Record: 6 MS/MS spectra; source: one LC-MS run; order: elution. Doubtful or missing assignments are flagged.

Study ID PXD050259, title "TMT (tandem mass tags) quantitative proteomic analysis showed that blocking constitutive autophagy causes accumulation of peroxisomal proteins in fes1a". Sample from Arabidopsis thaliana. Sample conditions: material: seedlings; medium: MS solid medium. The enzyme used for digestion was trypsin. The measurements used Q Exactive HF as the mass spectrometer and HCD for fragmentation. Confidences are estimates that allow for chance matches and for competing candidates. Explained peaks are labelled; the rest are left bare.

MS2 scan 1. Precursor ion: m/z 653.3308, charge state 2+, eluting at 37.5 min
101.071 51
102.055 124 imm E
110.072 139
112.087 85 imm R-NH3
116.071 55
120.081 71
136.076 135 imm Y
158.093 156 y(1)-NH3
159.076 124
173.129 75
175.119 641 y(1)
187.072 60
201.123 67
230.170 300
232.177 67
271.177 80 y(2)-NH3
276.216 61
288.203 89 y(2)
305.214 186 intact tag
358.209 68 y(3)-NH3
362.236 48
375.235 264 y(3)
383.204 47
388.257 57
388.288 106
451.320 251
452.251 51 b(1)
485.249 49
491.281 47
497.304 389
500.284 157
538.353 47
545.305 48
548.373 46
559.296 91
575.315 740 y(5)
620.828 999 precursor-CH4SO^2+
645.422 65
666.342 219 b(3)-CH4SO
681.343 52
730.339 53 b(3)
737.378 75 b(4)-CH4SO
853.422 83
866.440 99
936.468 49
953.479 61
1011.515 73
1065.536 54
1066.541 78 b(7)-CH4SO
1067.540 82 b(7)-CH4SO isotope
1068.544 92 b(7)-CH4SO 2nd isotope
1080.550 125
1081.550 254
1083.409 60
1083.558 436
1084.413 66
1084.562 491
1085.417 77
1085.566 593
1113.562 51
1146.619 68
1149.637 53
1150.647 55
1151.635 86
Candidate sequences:
- (+304.21)-M(+15.99)YDAESLR picked at isotope +1 (confidence 99%)
Intensity explained: 44%

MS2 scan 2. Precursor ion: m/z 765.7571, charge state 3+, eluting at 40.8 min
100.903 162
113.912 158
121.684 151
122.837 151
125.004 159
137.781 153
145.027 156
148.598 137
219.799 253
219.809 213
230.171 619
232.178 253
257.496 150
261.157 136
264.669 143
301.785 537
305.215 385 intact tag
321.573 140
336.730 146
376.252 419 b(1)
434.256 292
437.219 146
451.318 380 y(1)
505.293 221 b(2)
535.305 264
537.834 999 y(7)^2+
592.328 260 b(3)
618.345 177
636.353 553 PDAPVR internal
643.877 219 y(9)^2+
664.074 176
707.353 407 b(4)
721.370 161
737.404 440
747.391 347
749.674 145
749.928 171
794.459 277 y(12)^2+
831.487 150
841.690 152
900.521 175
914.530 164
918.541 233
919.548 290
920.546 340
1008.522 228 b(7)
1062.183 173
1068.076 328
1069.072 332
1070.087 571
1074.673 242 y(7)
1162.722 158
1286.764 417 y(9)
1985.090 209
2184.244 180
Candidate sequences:
- (+304.21)-AESDTTVPDAPVRAEK(+304.21) picked at isotope +1 (confidence 85%)
Intensity explained: 34%

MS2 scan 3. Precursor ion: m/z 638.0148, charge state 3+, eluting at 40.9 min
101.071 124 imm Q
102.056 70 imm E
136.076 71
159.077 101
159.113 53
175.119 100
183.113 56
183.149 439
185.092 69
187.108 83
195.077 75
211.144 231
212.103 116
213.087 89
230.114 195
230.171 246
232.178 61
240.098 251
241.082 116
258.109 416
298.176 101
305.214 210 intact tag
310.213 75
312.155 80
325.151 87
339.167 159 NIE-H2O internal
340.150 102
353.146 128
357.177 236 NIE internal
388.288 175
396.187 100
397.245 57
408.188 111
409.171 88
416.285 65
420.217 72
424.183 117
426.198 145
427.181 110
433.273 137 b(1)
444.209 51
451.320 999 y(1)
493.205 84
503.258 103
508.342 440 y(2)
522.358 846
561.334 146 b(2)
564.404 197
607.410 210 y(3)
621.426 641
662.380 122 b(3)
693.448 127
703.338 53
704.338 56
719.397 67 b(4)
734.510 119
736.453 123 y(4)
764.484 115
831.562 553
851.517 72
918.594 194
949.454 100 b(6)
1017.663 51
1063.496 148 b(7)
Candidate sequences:
- (+304.21)-QQTGN(+0.98)DNIEVGK(+304.21) (confidence 80%)
- (+304.21)-QQTGNDN(+0.98)IEVGK(+304.21) (confidence 15%)
The fragments leave the site open.

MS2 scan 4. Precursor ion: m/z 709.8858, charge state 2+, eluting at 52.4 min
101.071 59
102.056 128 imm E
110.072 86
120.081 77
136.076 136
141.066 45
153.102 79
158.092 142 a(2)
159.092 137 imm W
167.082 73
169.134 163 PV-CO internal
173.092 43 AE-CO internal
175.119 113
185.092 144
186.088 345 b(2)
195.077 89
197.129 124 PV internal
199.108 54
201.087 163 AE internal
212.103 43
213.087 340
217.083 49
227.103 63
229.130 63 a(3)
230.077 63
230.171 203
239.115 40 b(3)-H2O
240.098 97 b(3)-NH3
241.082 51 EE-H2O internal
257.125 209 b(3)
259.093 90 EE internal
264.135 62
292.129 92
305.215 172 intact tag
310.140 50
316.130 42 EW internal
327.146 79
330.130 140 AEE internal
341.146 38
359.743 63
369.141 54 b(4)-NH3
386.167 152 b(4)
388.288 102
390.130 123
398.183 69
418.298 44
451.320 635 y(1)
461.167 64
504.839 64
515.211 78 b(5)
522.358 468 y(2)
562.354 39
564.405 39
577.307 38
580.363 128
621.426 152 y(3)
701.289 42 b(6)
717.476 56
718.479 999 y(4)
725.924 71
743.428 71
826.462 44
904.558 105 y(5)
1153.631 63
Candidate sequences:
- NAAEEWPVAK(+304.21) (confidence 99%)
Intensity explained: 61%

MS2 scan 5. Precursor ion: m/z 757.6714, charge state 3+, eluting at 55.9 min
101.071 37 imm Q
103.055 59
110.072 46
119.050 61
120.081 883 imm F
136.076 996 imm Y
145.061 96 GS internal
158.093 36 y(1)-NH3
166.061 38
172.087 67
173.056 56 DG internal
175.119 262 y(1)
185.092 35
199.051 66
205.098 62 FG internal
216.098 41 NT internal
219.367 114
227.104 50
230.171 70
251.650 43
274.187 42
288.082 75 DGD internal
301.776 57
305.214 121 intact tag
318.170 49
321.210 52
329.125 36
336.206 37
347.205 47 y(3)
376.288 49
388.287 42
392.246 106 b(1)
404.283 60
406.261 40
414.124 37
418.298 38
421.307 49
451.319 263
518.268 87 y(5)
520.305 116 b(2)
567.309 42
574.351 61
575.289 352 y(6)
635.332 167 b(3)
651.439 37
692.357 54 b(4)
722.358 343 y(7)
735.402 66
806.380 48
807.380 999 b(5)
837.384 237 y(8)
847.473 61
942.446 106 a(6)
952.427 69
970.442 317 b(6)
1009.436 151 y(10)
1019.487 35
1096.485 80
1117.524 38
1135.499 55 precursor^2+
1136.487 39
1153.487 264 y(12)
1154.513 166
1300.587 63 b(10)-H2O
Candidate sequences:
- (+304.21)-SQDGDYFGSGDDFGGNTAR picked at isotope +1 (confidence 99%)
Intensity explained: 73%

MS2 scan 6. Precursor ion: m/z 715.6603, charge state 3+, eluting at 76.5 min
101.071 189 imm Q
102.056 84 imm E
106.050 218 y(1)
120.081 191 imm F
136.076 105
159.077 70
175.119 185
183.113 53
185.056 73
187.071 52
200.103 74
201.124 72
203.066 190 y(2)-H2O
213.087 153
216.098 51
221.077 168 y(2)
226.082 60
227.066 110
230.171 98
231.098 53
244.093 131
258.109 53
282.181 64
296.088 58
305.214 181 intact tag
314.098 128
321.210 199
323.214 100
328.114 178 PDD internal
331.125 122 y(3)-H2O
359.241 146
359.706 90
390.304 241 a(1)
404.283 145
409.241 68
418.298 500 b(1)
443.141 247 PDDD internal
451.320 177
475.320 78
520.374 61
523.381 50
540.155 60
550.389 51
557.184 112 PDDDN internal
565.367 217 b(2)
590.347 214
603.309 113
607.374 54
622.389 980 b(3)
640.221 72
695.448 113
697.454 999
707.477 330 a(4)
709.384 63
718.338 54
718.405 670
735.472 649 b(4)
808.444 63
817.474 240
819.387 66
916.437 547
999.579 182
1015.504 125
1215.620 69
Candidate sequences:
- (+304.21)-IFGLPDDDNTEDSAQDS picked at isotope +2 (confidence 75%)
- (+304.21)-IFGLPDDDN(+0.98)TEDSAQDS picked at isotope +1 (confidence 10%)
The extra dalton could be deamidation or an isotope peak.